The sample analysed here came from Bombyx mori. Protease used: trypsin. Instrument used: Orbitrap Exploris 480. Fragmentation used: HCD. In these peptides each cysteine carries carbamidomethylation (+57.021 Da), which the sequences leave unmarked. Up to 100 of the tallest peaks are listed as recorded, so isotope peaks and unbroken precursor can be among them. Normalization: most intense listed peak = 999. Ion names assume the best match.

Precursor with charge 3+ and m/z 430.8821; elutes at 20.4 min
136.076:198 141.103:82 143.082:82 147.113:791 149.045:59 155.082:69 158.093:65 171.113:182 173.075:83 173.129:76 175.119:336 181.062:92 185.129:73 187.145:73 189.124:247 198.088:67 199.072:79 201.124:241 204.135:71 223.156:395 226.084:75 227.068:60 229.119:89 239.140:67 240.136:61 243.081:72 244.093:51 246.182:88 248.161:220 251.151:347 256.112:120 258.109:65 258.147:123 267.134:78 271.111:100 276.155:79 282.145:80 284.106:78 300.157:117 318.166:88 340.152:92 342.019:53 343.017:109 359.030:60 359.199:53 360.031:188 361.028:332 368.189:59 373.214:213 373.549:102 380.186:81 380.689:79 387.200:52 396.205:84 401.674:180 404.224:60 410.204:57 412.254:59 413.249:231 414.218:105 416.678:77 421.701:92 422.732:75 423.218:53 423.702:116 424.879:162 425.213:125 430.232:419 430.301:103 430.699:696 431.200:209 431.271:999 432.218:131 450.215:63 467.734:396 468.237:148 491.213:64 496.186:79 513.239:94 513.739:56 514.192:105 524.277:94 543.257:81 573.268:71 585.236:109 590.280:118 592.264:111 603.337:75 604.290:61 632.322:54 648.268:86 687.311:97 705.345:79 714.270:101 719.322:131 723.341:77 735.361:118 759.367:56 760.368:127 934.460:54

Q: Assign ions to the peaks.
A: y1 at 147.11 | y8++ at 467.73 | y2 at 248.16 | precursor-H2O+++ at 424.88 | y8++ iso1 at 468.24 | precursor-H2O+++ iso1 at 425.21 | y6 at 735.36 | int DLA at 300.16 | y7-NH3++ at 423.70 | y9++ at 524.28 | b9-H2O++ at 513.24 | b3-NH3 at 340.15 | b2-H2O at 226.08 | b2-NH3 at 227.07 | y6++ at 368.19 | b4-H2O at 410.20 | b9-H2O++ iso1 at 513.74 | y8 at 934.46 | b2 at 244.09

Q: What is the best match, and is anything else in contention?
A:
  QDLAQSRDETK	high

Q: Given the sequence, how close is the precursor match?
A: Calculation gives m/z 430.8810, hence an error of +2.6 ppm.